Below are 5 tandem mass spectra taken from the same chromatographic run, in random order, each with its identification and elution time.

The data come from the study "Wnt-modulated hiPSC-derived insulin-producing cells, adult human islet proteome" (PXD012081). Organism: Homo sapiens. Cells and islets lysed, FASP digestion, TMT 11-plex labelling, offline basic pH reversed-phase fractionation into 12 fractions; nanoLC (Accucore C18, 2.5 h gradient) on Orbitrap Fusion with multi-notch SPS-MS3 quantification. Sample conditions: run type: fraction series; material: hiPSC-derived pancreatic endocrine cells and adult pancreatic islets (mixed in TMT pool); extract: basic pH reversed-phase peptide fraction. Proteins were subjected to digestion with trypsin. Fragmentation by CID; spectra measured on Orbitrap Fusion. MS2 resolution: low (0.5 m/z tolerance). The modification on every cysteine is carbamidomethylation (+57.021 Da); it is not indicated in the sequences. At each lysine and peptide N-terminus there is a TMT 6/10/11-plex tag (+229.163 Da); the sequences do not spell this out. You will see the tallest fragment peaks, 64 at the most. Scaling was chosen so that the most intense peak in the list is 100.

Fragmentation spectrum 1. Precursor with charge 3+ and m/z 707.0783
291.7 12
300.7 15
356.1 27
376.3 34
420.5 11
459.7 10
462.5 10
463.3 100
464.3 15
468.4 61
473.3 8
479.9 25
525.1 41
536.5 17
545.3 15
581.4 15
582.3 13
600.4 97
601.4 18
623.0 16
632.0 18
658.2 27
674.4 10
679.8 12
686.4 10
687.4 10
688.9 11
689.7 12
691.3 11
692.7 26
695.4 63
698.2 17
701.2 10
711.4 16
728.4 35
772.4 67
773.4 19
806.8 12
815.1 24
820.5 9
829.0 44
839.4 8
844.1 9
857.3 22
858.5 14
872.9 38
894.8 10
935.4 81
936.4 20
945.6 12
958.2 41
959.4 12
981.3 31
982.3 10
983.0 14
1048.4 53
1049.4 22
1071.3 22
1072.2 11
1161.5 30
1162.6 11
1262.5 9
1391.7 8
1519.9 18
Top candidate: TTLLNYILTEQHSK
ID confidence: secure
Alternatives: none
Peak annotations: 376.3: y1, 463.3: y2, 600.4: y3, 300.7: y3^2, 728.4: y4, 857.3: y5, 958.2: y6, 479.9: y6^2, 1071.3: y7, 536.5: y7^2, 674.4: y9^2, 894.8: y13^2, 545.3: b3, 658.2: b4, 772.4: b5, 935.4: b6, 468.4: b6^2, 1048.4: b7, 525.1: b7^2, 1161.5: b8, 581.4: b8^2, 1262.5: b9, 632.0: b9^2, 1391.7: b10, 1519.9: b11, 829.0: b12^2, 872.9: b13^2, 839.4: y5-H2O, 623.0: b9-H2O^2, 701.2: precursor-H2O^3, 464.3: y2 iso1, 601.4: y3 iso1, 773.4: b5 iso1, 936.4: b6 iso1, 959.4: y6 iso1, 1049.4: b7 iso1, 1072.2: y7 iso1, 1162.6: b8 iso1
RT (min): 136.3

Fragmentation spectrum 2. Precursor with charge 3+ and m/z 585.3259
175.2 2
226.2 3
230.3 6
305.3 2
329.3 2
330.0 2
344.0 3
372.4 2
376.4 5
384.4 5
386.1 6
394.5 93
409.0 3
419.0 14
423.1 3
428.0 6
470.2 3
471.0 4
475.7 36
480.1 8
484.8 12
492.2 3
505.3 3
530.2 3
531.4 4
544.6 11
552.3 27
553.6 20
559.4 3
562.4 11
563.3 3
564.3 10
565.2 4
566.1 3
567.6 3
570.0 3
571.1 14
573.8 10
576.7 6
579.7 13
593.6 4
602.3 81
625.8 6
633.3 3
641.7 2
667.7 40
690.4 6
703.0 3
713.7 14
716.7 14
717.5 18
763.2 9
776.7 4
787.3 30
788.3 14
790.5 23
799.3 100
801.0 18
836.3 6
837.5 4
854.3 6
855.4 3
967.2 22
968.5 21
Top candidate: VKGTNEDMVFR
ID confidence: secure
Alternatives: none
Peak annotations: 175.2: y1, 552.3: y4, 713.7: y10^2, 329.3: b1, 544.6: b6^2, 602.3: b7^2, 667.7: b8^2, 716.7: b9^2, 790.5: b10^2, 579.7: precursor-H2O^3
RT (min): 37.7

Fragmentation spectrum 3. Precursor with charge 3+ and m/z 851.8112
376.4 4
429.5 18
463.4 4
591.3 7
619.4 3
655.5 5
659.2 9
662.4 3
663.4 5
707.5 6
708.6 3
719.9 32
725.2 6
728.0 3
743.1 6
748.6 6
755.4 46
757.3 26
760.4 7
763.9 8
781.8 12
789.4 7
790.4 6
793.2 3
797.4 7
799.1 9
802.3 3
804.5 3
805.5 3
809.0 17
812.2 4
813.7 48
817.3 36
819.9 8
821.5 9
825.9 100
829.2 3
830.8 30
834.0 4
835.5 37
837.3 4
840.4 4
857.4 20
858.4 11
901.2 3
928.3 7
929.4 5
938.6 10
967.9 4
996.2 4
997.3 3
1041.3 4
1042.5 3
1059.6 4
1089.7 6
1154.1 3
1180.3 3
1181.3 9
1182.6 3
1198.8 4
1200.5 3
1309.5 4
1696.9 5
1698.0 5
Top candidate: SLRPEM[+15.9949]ENNPVLAPPSLSK
ID confidence: secure
Alternatives: none
Peak annotations: 463.4: y2, 663.4: y4, 760.4: y5, 857.4: y6, 429.5: y6^2, 928.3: y7, 1041.3: y8, 619.4: y10^2, 812.2: b5, 659.2: b9^2, 757.3: b11^2, 813.7: b12^2, 1696.9: b13, 1089.7: b18^2, 858.4: y6 iso1, 1042.5: y8 iso1, 1698.0: b13 iso1
RT (min): 95.2

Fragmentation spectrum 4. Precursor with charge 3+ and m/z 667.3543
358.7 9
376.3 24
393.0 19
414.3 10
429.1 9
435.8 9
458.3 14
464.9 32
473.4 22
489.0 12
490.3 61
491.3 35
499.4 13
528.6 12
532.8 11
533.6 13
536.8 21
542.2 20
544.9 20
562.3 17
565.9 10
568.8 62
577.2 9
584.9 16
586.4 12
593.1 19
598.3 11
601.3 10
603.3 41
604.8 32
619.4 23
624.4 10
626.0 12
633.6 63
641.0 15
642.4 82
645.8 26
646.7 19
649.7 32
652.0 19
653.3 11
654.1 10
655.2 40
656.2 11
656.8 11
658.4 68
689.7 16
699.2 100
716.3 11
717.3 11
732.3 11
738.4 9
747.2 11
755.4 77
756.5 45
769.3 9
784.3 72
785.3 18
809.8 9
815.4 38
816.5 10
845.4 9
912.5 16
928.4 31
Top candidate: ELFPVLCQPDNPSVR
ID confidence: secure
Alternatives: none
Peak annotations: 458.3: y4, 784.3: y7, 393.0: y7^2, 912.5: y8, 536.8: y9^2, 716.3: b4, 815.4: b5, 928.4: b6, 544.9: b7^2, 785.3: y7 iso1, 816.5: b5 iso1
RT (min): 128.1

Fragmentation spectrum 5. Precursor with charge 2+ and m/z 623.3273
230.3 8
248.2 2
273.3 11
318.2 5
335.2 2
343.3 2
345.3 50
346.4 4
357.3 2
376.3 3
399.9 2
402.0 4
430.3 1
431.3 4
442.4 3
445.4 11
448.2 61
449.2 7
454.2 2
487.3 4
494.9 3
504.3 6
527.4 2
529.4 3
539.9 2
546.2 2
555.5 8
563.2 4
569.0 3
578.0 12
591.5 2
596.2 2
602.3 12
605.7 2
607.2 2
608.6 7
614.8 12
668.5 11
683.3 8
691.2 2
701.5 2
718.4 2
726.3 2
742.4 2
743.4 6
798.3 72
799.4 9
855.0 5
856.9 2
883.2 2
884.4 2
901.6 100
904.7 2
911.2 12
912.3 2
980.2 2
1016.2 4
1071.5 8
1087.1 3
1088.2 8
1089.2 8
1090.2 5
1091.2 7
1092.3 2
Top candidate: DPLQDICR
ID confidence: secure
Alternatives: none
Peak annotations: 448.2: y3, 563.2: y4, 691.2: y5, 901.6: y7, 345.3: b1, 555.5: b3, 683.3: b4, 798.3: b5, 911.2: b6, 1071.5: b7, 318.2: y2-NH3, 431.3: y3-NH3, 546.2: y4-NH3, 273.3: y4-H2O^2, 527.4: a3, 449.2: y3 iso1, 799.4: b5 iso1, 912.3: b6 iso1
RT (min): 40.9